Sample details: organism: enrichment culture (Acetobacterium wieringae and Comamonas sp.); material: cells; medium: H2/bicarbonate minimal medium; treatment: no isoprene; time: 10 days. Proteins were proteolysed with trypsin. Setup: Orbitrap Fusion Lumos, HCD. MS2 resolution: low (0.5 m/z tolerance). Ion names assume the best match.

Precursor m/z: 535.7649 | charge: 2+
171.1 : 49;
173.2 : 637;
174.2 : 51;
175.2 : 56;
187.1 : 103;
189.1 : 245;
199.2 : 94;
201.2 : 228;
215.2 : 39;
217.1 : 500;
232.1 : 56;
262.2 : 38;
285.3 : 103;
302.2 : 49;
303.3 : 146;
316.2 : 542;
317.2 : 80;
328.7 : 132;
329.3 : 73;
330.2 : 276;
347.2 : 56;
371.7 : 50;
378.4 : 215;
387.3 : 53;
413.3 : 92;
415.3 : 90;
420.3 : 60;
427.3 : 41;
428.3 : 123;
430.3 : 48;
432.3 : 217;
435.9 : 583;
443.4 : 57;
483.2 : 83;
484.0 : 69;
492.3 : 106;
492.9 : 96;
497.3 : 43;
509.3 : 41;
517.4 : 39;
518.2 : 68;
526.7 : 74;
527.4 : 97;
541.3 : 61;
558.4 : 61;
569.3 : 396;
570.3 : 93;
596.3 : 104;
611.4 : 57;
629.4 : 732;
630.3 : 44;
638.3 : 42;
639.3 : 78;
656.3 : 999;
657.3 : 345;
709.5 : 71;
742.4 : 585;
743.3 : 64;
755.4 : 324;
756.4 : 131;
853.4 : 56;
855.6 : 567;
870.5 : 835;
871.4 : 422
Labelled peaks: [(175.2, "y1 +R"), (232.1, "y2 +G"), (303.3, "y3 +A"), (432.3, "y4 +E"), (569.3, "y5 +H"), (656.3, "y6 +S"), (328.7, "y6(2+)"), (755.4, "y7 +V"), (378.4, "y7(2+)"), (870.5, "y8 +D"), (435.9, "y8(2+)"), (492.3, "y9(2+) +L"), (201.2, "b2 +SL"), (316.2, "b3 +D"), (415.3, "b4 +V"), (215.2, "y2-NH3"), (638.3, "y6-H2O"), (853.4, "y8-NH3"), (173.2, "a2"), (387.3, "a4"), (611.4, "a6"), (285.3, "y5(2+) or y3-H2O"), (570.3, "y5 13C"), (657.3, "y6 13C"), (756.4, "y7 13C"), (871.4, "y8 13C")]
Candidate: SLDVSHEAGR
Confidence: 99%
Precursor error: +0.0 ppm
Share of listed intensity explained: 58%
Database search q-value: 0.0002
Measured neutral mass: 1069.515 Da
Residues whose order the peaks leave open: none